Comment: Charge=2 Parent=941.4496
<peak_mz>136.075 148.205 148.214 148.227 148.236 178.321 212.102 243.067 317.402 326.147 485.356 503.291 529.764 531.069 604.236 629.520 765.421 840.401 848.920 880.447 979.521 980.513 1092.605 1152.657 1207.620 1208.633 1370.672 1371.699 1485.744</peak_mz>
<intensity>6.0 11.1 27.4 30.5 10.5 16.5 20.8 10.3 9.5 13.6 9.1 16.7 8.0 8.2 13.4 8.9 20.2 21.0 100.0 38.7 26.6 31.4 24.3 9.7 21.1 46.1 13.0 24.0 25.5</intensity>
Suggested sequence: ADPNNYDLVDYVNTLR
Assignment confidence: strong, 90%
Modified residues: none | Elemental formula: C82H124N22O29 | Calculated monoisotopic mass: 1880.8905 Da | Mass error: -3.1 ppm | Share of listed intensity explained: 31% | Backbone bonds with an ion: 7 of 15 | Measured neutral mass: 1880.885 Da
Marked peaks:
ion	m/z
y7	880.447
y8	979.521
y9	1092.605
y10	1207.620
y6	765.421
y4	503.291
int PNN	326.147
int PNNYD	604.236
y11	1370.672
Imm-Y	136.075

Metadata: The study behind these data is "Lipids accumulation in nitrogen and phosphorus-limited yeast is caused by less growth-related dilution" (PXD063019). The study's record names Yarrowia lipolytica and Rhodotorula toruloides. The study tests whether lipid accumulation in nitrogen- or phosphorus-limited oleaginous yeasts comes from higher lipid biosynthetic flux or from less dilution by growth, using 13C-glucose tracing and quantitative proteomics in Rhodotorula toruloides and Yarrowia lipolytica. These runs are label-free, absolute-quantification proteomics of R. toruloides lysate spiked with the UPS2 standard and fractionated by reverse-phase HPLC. Recorded for this sample: strain: IFO0880; material: cells; method: label-free data-dependent acquisition, Orbitrap Fusion Lumos. Proteins were digested with trypsin. Tandem mass spectra were obtained by HCD.